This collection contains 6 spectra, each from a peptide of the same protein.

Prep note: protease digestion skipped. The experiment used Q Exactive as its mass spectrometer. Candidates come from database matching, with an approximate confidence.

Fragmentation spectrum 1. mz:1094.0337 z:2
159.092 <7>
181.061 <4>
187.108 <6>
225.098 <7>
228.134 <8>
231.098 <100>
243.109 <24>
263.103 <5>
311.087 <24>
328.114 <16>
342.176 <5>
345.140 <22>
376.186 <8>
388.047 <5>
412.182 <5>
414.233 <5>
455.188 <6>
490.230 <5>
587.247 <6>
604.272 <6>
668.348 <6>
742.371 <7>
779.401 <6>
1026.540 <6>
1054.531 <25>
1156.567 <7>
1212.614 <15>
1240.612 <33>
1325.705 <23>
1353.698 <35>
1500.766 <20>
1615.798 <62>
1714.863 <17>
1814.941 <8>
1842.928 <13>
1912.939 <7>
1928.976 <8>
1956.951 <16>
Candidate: TGTTVYRQFWIFDVQNPD
Confidence in the match: confident
Ion assignments: y2 231.098 | y3 345.140 | b7 779.401 | b9 1054.531 | b10 1240.612 | b11 1353.698 | b12 1500.766 | b13 1615.798 | b14 1714.863 | b15 1842.928 | b16 1956.951 | y3-NH3 328.114 | y4-H2O 455.188 | b11-H2O 2+ 668.348 | b12-NH3 2+ 742.371 | a9 1026.540 | a10 1212.614 | a11 1325.705 | a16 1928.976 | int VQ 228.134 | int QN 243.109 | int FD 263.103 | int VQN 342.176 | int IFD 376.186 | int FDVQ 490.230 | imm(W) 159.092

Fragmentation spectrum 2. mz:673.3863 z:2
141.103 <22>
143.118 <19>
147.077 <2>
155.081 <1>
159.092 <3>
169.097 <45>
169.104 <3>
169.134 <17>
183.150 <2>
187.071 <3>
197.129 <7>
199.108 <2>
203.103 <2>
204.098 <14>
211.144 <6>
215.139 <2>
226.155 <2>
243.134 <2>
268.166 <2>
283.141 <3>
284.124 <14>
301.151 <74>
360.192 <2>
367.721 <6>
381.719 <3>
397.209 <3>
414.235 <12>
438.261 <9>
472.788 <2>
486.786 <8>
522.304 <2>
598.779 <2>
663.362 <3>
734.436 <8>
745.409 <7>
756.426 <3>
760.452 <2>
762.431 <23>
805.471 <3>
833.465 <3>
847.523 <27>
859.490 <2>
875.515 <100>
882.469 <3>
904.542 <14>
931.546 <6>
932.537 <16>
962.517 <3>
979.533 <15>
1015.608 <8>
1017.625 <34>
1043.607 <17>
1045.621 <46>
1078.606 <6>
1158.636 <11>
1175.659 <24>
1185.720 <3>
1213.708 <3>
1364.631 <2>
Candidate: GIPVYRFVLPAN
Confidence in the match: confident
Ion assignments: y2 204.098 | y3 301.151 | y4 414.235 | y8 979.533 | y9 1078.606 | y10 1175.659 | b3 268.166 | b7 833.465 | b8 932.537 | b9 1045.621 | b11 1213.708 | y2-NH3 187.071 | y3-H2O 283.141 | y3-NH3 284.124 | y4-NH3 397.209 | y8-NH3 962.517 | y10-NH3 1158.636 | a2 143.118 | a7 805.471 | a8 904.542 | a9 1017.625 | a11 1185.720 | int PVY 360.192 | int PVYRF 663.362 | int PVYRFV 762.431

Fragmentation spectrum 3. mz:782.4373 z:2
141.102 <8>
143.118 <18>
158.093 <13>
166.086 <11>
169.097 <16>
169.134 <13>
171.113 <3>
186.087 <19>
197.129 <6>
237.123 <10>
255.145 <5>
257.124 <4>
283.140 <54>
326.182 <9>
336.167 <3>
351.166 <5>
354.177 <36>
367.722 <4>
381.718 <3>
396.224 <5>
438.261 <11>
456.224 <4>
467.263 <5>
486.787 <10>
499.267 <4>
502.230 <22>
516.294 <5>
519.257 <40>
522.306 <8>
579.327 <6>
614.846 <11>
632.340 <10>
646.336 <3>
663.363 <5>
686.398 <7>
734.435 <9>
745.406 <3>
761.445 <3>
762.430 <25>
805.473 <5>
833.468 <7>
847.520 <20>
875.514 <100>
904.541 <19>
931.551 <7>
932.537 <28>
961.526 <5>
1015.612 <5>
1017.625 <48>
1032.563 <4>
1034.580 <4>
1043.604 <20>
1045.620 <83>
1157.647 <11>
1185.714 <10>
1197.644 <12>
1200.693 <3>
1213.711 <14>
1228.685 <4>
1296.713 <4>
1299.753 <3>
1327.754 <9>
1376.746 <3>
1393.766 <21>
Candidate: GIPVYRFVLPANAF
Confidence in the match: confident
Ion assignments: y1 166.086 | y2 237.123 | y3 351.166 | y5 519.257 | y6 632.340 | y9 1034.580 | y10 1197.644 | y11 1296.713 | y12 1393.766 | b2 171.113 | b6 686.398 | b7 833.468 | b8 932.537 | b9 1045.620 | b11 1213.711 | b12 1327.754 | y5-NH3 502.230 | y12-NH3 1376.746 | a2 143.118 | a7 805.473 | a8 904.541 | a9 1017.625 | a11 1185.714 | a12 1299.753 | int ANA 257.124 | int PAN 283.140 | int PANA 354.177 | int LPAN 396.224 | int PVYR 516.294 | int PVYRF 663.363 | int PVYRFV 762.430

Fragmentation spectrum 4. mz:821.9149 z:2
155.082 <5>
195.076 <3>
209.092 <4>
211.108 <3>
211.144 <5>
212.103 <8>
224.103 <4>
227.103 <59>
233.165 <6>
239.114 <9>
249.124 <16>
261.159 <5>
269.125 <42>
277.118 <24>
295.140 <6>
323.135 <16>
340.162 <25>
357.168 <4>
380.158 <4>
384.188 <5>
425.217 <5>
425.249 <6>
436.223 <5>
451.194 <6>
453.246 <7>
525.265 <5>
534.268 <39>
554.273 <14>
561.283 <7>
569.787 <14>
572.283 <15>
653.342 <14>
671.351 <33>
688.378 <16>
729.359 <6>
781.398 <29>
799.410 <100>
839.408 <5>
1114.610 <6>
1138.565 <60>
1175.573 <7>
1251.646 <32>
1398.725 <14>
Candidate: HTVSFVQPNGAIFEP
Confidence in the match: confident
Ion assignments: b2 239.114 | b4 425.217 | b5 572.283 | b6 671.351 | b7 799.410 | b10 2+ 534.268 | b11 1138.565 | b11 2+ 569.787 | b12 1251.646 | b13 1398.725 | y2-H2O 227.103 | y7-H2O 729.359 | b5-H2O 554.273 | b6-H2O 653.342 | b7-H2O 781.398 | b10-H2O 2+ 525.265 | int PN 212.103 | int IF-CO 233.165 | int FE-CO 249.124 | int IF 261.159 | int PNG 269.125 | int FE 277.118 | int QPN 340.162 | int PNGAI 453.246

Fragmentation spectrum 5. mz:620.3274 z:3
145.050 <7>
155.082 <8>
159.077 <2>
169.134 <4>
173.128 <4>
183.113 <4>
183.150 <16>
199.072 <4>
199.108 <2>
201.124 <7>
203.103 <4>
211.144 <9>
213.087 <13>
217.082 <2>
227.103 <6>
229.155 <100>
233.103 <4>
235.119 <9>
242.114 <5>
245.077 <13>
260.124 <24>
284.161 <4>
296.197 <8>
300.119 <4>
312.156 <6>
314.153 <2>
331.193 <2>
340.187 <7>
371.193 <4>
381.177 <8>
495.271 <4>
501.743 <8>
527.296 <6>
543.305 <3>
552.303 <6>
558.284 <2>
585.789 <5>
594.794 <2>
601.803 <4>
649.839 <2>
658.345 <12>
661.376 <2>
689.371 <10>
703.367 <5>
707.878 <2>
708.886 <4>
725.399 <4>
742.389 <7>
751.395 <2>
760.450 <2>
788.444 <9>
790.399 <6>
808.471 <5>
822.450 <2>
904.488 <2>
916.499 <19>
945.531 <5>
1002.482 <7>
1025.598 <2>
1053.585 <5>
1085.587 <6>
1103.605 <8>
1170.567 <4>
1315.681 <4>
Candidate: ISLPHFLHASPDVSEPI
Confidence in the match: confident
Ion assignments: y2 229.155 | b2 201.124 | b7 808.471 | b8 945.531 | b10 1103.605 | b10 2+ 552.303 | b12 1315.681 | b12 2+ 658.345 | b13 2+ 707.878 | b14 2+ 751.395 | y2-H2O 211.144 | y3-H2O 340.187 | b2-H2O 183.113 | b3-H2O 296.197 | b10-H2O 1085.587 | b14-H2O 2+ 742.389 | a2 173.128 | int AS 159.077 | int SE-H2O 199.072 | int EP-CO 199.108 | int PD 213.087 | int SE 217.082 | int EP 227.103 | int PH 235.119 | int SPD 300.119 | int PDV 312.156 | int LPHF 495.271 | int PHFLHA 703.367

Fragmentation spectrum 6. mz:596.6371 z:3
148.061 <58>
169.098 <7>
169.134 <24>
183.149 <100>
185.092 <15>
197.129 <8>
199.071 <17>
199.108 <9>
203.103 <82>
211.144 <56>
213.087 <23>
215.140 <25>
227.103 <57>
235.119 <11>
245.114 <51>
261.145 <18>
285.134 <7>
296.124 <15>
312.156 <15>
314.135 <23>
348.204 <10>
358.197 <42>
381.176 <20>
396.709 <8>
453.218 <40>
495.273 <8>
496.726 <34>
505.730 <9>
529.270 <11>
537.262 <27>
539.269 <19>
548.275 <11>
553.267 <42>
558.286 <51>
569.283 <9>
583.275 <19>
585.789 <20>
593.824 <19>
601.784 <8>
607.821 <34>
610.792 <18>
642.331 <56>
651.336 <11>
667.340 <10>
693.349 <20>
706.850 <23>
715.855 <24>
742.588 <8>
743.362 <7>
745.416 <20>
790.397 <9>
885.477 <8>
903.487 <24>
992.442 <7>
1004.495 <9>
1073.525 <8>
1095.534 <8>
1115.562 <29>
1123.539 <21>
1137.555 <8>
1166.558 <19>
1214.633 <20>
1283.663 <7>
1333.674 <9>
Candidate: LPHFLHASPDVSEPIE
Confidence in the match: confident
Ion assignments: y1 148.061 | y2 261.145 | y3 358.197 | b2 211.144 | b3 348.204 | b4 495.273 | b6 745.416 | b8 903.487 | b10 1115.562 | b10 2+ 558.286 | b11 1214.633 | b11 2+ 607.821 | b12 2+ 651.336 | b13 2+ 715.855 | b8-H2O 885.477 | b12-H2O 1283.663 | b12-H2O 2+ 642.331 | b13-H2O 2+ 706.850 | a2 183.149 | int SP 185.092 | int EP-CO 199.108 | int PD 213.087 | int EP 227.103 | int PH 235.119 | int HF 285.134 | int SEP-H2O 296.124 | int PDV 312.156 | int SEP 314.135

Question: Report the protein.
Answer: Platelet glycoprotein 4 (Cd36, Q08857, Mus musculus).

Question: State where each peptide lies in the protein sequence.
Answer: TGTTVYRQFWIFDVQNPD (57-74), HTVSFVQPNGAIFEP (110-124), GIPVYRFVLPAN (287-298), GIPVYRFVLPANAF (287-300), ISLPHFLHASPDVSEPI (341-357), LPHFLHASPDVSEPIE (343-358).

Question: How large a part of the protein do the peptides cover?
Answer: Covered: 65 of 472 residues = 14%.